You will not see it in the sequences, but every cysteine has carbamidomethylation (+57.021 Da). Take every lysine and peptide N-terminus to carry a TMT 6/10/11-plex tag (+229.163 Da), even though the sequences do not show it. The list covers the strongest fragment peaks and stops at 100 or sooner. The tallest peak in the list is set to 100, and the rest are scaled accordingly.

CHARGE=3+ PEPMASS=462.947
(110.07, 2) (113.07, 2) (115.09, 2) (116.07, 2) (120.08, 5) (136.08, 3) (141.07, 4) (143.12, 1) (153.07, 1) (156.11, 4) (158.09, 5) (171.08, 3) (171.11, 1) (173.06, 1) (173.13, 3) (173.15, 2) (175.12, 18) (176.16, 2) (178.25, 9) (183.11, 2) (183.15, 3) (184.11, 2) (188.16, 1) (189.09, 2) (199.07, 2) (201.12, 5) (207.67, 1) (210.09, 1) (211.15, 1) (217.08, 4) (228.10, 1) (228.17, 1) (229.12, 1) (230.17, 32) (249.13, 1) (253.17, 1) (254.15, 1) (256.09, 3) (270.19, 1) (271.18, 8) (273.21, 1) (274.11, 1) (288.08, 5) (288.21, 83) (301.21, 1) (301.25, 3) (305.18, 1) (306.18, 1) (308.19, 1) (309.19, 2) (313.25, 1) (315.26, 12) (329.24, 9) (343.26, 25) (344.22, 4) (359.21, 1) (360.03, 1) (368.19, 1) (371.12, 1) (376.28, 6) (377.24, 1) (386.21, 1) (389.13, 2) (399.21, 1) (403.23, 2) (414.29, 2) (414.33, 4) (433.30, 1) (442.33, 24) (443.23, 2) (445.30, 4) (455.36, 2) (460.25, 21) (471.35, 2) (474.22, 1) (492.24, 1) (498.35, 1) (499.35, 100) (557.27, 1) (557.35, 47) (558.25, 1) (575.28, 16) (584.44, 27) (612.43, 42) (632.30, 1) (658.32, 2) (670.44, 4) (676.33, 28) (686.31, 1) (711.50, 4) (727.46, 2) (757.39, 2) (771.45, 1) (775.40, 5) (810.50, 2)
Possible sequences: {"LVGIVTDGDLR": "99%"}
PTMs: only the fixed ones | Elemental formula: C58[13C]4H108N15[15N]O19 | Share of listed intensity explained: 75% | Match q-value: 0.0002 | Species: Desulfitobacterium hafniense | Precursor neutral mass: 1385.819 Da | Order not shown by the fragments: none
Ions assigned: 175.12 (y1), 288.21 (y2), 403.23 (y3), 460.25 (y4), 575.28 (y5), 676.33 (y6), 775.40 (y7), 343.26 (b1), 442.33 (b2), 499.35 (b3), 612.43 (b4), 711.50 (b5), 158.09 (y1-NH3), 270.19 (y2-H2O), 271.18 (y2-NH3), 386.21 (y3-NH3), 443.23 (y4-NH3), 557.27 (y5-H2O), 558.25 (y5-NH3), 658.32 (y6-H2O), 757.39 (y7-H2O), 315.26 (a1), 414.33 (a2), 471.35 (a3), 584.44 (a4), 143.12 (int. GI-CO), 171.11 (int. GI), 173.06 (int. DG), 173.13 (int. VT-CO), 183.11 (int. VT-H2O), 189.09 (int. TD-CO), 199.07 (int. TD-H2O), 201.12 (int. VT), 217.08 (int. TD), 229.12 (int. DL), 256.09 (int. TDG-H2O), 274.11 (int. TDG), 288.08 (int. DGD), 389.13 (int. TDGD), 230.17 (whole tag)

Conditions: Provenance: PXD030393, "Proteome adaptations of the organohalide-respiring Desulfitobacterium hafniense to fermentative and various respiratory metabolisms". The sample was taken from Desulfitobacterium hafniense DCB-2. Sample conditions: strain: DCB-2; material: cells; extract: OFF-Gel peptide fraction; fraction: 01. Digestion: trypsin. Run on Orbitrap Fusion Lumos, fragmented with HCD.